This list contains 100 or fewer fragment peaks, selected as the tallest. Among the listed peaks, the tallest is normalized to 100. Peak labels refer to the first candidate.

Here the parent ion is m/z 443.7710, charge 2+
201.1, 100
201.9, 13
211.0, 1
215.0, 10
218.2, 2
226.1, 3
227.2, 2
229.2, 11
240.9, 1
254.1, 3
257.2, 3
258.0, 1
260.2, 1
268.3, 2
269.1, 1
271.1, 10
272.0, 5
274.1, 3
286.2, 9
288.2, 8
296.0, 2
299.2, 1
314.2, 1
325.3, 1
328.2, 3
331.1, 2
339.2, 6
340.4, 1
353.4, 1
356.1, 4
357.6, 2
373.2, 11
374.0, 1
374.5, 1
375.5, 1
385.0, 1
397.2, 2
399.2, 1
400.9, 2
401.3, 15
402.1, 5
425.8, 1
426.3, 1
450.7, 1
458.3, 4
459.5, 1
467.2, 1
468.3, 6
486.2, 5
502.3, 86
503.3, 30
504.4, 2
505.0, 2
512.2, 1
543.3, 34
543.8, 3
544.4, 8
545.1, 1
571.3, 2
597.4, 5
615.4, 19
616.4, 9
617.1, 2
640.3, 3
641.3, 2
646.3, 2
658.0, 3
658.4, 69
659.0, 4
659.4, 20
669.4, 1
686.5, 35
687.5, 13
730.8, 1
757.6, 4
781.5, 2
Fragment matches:
- b(2), 201.1
- b(3)-H2O, 254.1
- y(2), 288.2
- y(3), 401.3
- a(5), 458.3
- b(5)-H2O, 468.3
- b(5), 486.2
- y(4), 502.3
- y(4) isotope, 503.3
- y(5)-H2O, 597.4
- y(5), 615.4
- y(5) isotope, 616.4
- y(6), 686.5
- y(6) isotope, 687.5
- y(7), 757.6
Top hit: EAAITILR (near certain)
Mods: none
Theoretical neutral mass: 885.5284 Da
Precursor mass error: -1.0 ppm
Bond coverage: 6 of 7
Specificity: one end was not made by the enzyme
Order not shown by the fragments: L7-R8

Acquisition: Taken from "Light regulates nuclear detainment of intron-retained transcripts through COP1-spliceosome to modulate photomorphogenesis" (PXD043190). Sample origin: Arabidopsis thaliana. The sample: genotype: DCS5 overexpression (YFP tag); treatment: immunoprecipitation bait DCS5 (YFP tag). The peptides result from digestion with trypsin. Data were collected with HCD fragmentation on Orbitrap Fusion. MS2 resolution: low (0.5 m/z tolerance).